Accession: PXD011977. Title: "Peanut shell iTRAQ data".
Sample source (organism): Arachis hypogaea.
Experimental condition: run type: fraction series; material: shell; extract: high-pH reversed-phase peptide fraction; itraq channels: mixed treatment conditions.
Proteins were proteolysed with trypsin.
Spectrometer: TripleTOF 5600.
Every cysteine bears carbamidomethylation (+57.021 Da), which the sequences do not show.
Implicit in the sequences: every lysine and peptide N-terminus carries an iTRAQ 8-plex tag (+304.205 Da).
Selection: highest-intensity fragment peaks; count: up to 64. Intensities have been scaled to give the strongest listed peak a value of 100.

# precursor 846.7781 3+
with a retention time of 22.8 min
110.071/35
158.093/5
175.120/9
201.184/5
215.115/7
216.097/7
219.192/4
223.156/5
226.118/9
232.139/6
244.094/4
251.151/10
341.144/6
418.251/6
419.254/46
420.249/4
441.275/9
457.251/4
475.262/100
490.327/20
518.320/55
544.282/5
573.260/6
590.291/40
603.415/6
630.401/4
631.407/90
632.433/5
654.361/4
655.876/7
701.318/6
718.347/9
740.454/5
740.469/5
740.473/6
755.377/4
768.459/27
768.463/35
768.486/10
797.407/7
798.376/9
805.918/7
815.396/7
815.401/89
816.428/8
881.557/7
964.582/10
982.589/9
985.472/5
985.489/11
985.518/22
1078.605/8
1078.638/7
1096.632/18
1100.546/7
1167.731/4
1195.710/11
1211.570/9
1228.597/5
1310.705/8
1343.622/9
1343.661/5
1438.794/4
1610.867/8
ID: NVLHLTNVDQN(deam)GLPQN(deam)GSVGR
Estimated confidence: firm
Modifications: deamidation on N11 and deamidation on N16 | Theoretical neutral mass: 2537.3141 Da | Share of listed intensity explained: 84% | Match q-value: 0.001 | Observed mass: 2537.312 Da | Order taken from the database: G17-V19
Interpreted peaks: 475.26: y(5) | 631.41: b(3) | 815.40: y(8) | 518.32: b(2) | 419.25: b(1) | 590.29: y(6) | 768.46: b(4) | 110.07: immonium H | 985.52: y(10) | 490.33: a(2) | 1096.63: b(7) | 1195.71: b(8) | 251.15: internal LH | 964.58: b(6)-H2O | 226.12: internal PQ | 982.59: b(6) | 798.38: y(8)-NH3 | 175.12: y(1) | 718.35: y(7) | 1343.62: y(13) | 441.28: b(5)++ | 1211.57: y(12)-NH3 | 1610.87: b(12) | 797.41: b(12)-NH3++ | 805.92: b(12)++ | 655.88: b(9)++ | 1100.55: y(11) | 881.56: b(5) | 1078.64: b(7)-H2O | 216.10: internal TN | 215.12: y(2)-NH3 | 740.47: a(4) | 341.14: internal PQN(deam) | 701.32: y(7)-NH3 | 232.14: y(2) | 603.42: a(3) | 573.26: y(6)-NH3 | 223.16: internal LH-CO | 158.09: y(1)-NH3 | 1228.60: y(12) | 244.09: internal DQ | 1438.79: b(10) | 457.25: y(5)-H2O